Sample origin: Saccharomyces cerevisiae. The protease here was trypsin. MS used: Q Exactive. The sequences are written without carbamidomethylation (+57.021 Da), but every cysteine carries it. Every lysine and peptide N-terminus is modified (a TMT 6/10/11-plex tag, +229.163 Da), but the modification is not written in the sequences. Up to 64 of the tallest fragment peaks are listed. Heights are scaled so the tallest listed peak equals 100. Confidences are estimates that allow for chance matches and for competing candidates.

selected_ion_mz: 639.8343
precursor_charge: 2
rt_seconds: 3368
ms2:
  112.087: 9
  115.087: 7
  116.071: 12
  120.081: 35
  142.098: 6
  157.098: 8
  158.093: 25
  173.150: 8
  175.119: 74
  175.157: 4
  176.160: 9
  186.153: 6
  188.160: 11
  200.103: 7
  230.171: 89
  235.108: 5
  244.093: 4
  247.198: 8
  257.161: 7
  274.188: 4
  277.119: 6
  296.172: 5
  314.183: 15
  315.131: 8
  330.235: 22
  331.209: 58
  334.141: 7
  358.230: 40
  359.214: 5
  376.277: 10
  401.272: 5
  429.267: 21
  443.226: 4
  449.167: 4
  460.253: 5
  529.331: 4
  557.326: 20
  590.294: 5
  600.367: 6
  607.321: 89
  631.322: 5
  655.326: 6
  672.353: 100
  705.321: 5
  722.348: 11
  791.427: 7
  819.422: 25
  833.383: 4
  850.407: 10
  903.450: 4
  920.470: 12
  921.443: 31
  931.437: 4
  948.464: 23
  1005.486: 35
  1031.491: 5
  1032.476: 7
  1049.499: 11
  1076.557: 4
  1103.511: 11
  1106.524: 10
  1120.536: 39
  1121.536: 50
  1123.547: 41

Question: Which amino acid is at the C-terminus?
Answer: R = arginine.

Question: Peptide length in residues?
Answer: Residue count: 9.

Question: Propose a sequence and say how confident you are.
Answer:
  QAQDFEGVR, probability 0.99

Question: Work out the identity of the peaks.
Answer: 175.119 y1, 274.188 y2, 331.209 y3, 460.253 y4, 607.321 y5, 722.348 y6, 850.407 y7, 921.443 y8, 358.230 b1, 429.267 b2, 557.326 b3, 672.353 b4, 819.422 b5, 948.464 b6, 1005.486 b7, 158.093 y1-NH3, 257.161 y2-NH3, 314.183 y3-NH3, 443.226 y4-NH3, 590.294 y5-NH3, 705.321 y6-NH3, 833.383 y7-NH3, 655.326 b4-NH3, 931.437 b6-NH3, 330.235 a1, 401.272 a2, 529.331 a3, 791.427 a5, 920.470 a6, 631.322 prec-NH3^2, 157.098 int(GV), 200.103 int(AQ), 244.093 int(QD), 277.119 int(FE), 315.131 int(AQD), 334.141 int(FEG), 449.167 int(DFEG), 112.087 imm(R-NH3), 120.081 imm(F), 230.171 tag ion